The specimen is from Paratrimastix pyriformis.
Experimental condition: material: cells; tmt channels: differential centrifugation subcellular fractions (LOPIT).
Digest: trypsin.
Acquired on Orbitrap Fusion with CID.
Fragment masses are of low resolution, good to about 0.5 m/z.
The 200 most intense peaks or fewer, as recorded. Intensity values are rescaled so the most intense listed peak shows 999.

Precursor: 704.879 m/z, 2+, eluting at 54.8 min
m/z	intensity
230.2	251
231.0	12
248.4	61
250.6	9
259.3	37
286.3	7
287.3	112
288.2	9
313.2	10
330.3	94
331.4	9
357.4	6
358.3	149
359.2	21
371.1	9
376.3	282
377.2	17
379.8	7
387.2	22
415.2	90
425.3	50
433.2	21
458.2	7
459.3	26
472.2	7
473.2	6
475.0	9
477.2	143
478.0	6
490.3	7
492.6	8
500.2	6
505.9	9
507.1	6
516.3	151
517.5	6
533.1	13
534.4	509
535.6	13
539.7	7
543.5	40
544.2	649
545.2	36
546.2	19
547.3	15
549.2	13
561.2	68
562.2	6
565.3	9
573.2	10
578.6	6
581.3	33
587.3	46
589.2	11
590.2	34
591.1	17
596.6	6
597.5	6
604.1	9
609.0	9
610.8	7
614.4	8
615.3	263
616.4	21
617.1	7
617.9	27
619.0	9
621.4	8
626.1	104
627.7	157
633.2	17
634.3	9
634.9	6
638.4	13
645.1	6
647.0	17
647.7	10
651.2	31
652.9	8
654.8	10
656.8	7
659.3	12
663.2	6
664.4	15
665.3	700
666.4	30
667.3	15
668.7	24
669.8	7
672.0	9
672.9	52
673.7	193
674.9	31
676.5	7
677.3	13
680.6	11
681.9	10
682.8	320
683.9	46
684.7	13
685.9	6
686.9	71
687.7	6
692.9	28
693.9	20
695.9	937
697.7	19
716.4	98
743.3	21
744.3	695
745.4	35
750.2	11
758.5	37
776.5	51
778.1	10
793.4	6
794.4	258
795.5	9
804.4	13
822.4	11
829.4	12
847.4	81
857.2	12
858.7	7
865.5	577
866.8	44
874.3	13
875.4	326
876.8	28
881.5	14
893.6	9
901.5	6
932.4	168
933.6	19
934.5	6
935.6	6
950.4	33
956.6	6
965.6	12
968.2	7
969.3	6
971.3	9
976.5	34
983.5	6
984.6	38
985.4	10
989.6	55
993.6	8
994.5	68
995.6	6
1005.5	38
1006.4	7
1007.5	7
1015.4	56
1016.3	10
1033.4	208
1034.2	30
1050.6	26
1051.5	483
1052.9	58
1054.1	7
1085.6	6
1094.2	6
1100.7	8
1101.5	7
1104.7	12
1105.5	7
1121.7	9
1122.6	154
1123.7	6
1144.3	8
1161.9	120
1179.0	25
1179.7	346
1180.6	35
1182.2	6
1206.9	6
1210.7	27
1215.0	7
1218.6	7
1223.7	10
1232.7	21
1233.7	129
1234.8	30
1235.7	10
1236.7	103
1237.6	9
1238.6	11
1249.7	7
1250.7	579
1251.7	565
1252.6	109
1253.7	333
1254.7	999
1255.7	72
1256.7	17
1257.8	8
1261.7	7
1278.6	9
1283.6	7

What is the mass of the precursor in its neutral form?
The m/z less the proton mass (1.00728), all multiplied by 2, is 1407.743 Da.

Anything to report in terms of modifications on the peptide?
Yes. Present: a TMT 6/10/11-plex tag on the N-terminus and a TMT 6/10/11-plex tag on K10.

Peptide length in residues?
The peptide has 10 residues.

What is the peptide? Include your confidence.
(+229.16)-GAGEAEMGTK(+229.16) (99%)

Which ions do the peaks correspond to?
259.3	a1
287.3	b1
330.3	a2
358.3	b2 or y1-H2O
376.3	y1
377.2	y1+i
387.2	a3
415.2	b3
433.2	y6(2+)
459.3	y2-H2O
477.2	y2
516.3	a4 or y3-H2O
534.4	y3
544.2	b4
545.2	b4+i
587.3	a5
615.3	b5
616.4	b5+i
665.3	y4
666.4	y4+i
695.9	prec-H2O(2+)
716.4	a6
744.3	b6
745.4	b6+i
776.5	y5-H2O
794.4	y5
795.5	y5+i
847.4	a7 or y6-H2O
865.5	y6
875.4	b7
932.4	b8
933.6	b8+i
976.5	y7-H2O
994.5	y7
995.6	y7+i
1005.5	a9
1015.4	b9-H2O
1016.3	b9-H2O+i
1033.4	b9
1034.2	b9+i
1051.5	y8
1122.6	y9
1123.7	y9+i

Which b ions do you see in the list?
b1, b3, b4, b5, b6, b7, b8 and b9.